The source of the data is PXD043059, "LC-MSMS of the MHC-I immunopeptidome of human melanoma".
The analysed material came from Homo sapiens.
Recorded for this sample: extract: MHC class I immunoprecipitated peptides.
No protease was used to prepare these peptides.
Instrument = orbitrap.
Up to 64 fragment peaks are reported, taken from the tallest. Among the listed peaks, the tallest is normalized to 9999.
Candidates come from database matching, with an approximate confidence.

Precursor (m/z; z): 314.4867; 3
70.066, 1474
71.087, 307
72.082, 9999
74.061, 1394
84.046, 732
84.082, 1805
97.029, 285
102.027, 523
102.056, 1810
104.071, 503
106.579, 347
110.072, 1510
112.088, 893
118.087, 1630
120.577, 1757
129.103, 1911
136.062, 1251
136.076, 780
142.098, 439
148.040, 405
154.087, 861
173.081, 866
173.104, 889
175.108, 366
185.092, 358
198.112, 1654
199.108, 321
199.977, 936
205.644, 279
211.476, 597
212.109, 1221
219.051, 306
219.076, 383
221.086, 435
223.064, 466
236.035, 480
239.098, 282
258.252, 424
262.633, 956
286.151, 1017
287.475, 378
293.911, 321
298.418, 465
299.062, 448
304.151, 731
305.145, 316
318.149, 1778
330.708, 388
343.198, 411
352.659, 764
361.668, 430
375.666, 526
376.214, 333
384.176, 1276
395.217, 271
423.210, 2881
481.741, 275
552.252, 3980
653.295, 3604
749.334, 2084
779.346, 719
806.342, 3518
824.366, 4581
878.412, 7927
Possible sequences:
1. REHETNGV: 99%
Chemical formula: C37H60N14O15; Calculated monoisotopic mass: 940.4363 Da; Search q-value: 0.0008; Species: Homo sapiens; Residues whose order the peaks leave open: R1-E2
Ions assigned: 72.082 is immonium V | 824.366 is b_7 | 552.252 is b_4 | 653.295 is b_5 | 806.342 is b_7-H2O | 423.210 is b_3 | 749.334 is b_6-H2O | 102.056 is immonium E | 318.149 is b_5-H2O++ | 118.087 is y_1 | 110.072 is immonium H | 74.061 is immonium T | 384.176 is b_6++ | 212.109 is b_3++ | 286.151 is b_2 | 112.088 is immonium R-NH3 | 84.046 is immonium E-H2O | 375.666 is b_6-NH3++ | 175.108 is y_2 | 395.217 is a_3